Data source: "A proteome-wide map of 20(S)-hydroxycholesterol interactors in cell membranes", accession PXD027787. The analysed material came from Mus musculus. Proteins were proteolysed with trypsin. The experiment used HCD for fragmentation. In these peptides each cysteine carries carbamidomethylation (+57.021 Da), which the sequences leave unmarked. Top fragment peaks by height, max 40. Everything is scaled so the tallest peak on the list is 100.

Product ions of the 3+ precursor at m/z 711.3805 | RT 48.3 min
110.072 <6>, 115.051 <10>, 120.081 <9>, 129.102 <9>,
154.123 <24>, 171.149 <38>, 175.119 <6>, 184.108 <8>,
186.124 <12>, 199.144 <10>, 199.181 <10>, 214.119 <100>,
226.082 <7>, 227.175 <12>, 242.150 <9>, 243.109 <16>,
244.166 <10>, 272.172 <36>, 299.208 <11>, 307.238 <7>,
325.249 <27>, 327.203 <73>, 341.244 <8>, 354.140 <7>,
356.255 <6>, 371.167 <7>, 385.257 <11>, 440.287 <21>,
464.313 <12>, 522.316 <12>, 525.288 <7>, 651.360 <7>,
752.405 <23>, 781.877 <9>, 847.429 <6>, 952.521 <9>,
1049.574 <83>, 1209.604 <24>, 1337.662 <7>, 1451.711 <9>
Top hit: (+43.01)-AVLLLQNQCPSITEHIPR - highly likely
Modifications: carbamylation on the N-terminus | Theoretical neutral mass: 2131.1208 Da | Precursor error: -0.5 ppm | Bond coverage: 15 of 17 | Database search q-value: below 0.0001
Peak labels:
175.119: y1
272.172: y2
385.257: y3
522.316: y4
651.360: y5
752.405: y6
952.521: y8
1049.574: y9
525.288: y9 2+
1209.604: y10
1337.662: y11
1451.711: y12
115.051: b1
214.119: b2
327.203: b3
440.287: b4
781.877: y13-NH3 2+
186.124: a2
299.208: a3
199.181: internal LL-CO
227.175: internal LL
242.150: internal LQ
243.109: internal QN
371.167: internal QNQ
110.072: imm H